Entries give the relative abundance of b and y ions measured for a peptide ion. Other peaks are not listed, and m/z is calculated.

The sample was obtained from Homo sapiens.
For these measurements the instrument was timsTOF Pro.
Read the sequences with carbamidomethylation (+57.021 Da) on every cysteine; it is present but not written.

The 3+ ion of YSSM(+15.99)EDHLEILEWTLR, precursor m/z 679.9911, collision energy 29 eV
251.1026		12 b2
288.1686		8 y4²⁺
389.2507		44 y3
433.6529		62 b7²⁺
554.7162		92 b9²⁺
575.3300		85 y4
611.2582		58 b10²⁺
655.3668		22 y10²⁺
667.8003		35 b11²⁺
704.3726		100 y5
777.4016		66 y12²⁺
817.4567		35 y6
850.9193		58 y13²⁺
894.4352		55 y14²⁺
930.5407		28 y7
937.9513		38 y15²⁺
1059.5834		21 y8
1108.4252		38 b9
1172.6674		29 y9
1221.5093		45 b10
1334.5933		8 b11

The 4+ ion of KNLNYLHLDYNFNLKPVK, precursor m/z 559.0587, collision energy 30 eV
246.1812		10 y2
343.2340		100 y3
349.7316		30 y6²⁺
356.2292		26 b3
423.2658		24 y7²⁺
442.2429		16 b7²⁺
470.2722		22 b4
471.3289		43 y4
480.2873		19 y8²⁺
498.7849		20 b8²⁺
556.2984		90 b9²⁺
561.8190		15 y9²⁺
584.4130		23 y5
619.3324		16 y10²⁺
633.3355		61 b5
637.8300		51 b10²⁺
675.8745		27 y11²⁺
694.8515		48 b11²⁺
698.4559		39 y6
744.4039		27 y12²⁺
746.4196		27 b6
800.9459		18 y13²⁺
825.4072		19 b13²⁺
845.5244		17 y7
881.9492		18 b14²⁺
882.4776		14 y14²⁺
883.4785		12 b7
939.4991		14 y15²⁺
959.5673		14 y8
996.5625		6 b8
1111.5895		12 b9
1237.6576		9 y10
1274.6528		10 b10
1350.7416		27 y11
1388.6957		16 b11

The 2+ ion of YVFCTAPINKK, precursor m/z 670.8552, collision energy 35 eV
263.1390		53 b2
389.2507		53 y3
410.2074		53 b3
502.3347		13 y4
599.3875		56 y5
670.4246		80 y6
671.2858		59 b5
771.4723		89 y7
931.5030		100 y8
1078.5714		48 y9

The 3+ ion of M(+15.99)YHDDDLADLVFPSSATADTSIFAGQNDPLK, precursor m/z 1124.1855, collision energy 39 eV
357.2496		35 y3
448.1649		46 b3
472.2766		50 y4
586.3195		47 y5
603.2426		43 b10²⁺
652.7768		100 b11²⁺
714.3781		20 y6
726.3110		59 b12²⁺
738.8701		77 y14²⁺
771.3995		54 y7
789.3939		45 y15²⁺
818.3534		9 b14²⁺
842.4366		38 y8
861.8694		31 b15²⁺
897.3880		48 b16²⁺
906.3298		38 b7
947.9118		49 b17²⁺
960.4709		65 y19²⁺
977.3669		19 b8
989.5051		69 y9
1034.0051		54 y20²⁺
1040.9438		50 b19²⁺
1083.5393		49 y21²⁺
1091.4677		20 b20²⁺
1092.3939		20 b9
1102.5891		25 y10
1134.9838		55 b21²⁺
1189.6212		9 y11
1191.5258		53 b22²⁺
1197.5948		20 y23²⁺
1205.4779		32 b10
1265.0599		24 b23²⁺
1300.5785		45 b24²⁺
1304.5464		20 b11
1347.1688		24 y26²⁺
1450.1400		39 b27²⁺
1451.6147		8 b12
1476.7329		50 y14

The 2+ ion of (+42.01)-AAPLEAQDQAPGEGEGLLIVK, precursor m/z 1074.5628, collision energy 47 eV
282.1448		100 b3
359.2653		52 y3
524.2715		39 b5
595.3086		66 b6
642.4549		36 y6
723.3672		25 b7
828.5189		40 y8
838.3941		22 b8
966.4527		11 b9
1111.6357		61 y11
1134.5426		41 b11
1182.6729		18 y12

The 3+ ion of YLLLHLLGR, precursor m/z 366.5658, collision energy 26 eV
232.1404		23 y2
298.1874		79 y5²⁺
345.2245		54 y3
458.3085		100 y4
503.3228		15 b4
595.3674		49 y5
708.4515		24 y6
821.5356		12 y7

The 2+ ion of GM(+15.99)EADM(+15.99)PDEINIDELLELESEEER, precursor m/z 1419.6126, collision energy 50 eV
433.2041		69 y3
562.2467		55 y4
649.2787		100 y5
667.2062		13 b6
778.3214		97 y6
891.4054		68 y7
1008.3285		31 b9
1020.4480		55 y8
1121.4126		27 b10
1133.5321		15 y9
1246.6161		59 y10
1348.5396		72 b12
1375.6587		36 y11
1490.6857		53 y12

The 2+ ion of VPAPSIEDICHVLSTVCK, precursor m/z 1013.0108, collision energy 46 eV
307.1435		100 y2
406.2119		100 y3
594.2916		25 y5
707.3756		46 y6
809.4039		21 b8
943.5030		88 y8
1216.6177		62 y10
1460.6873		21 y12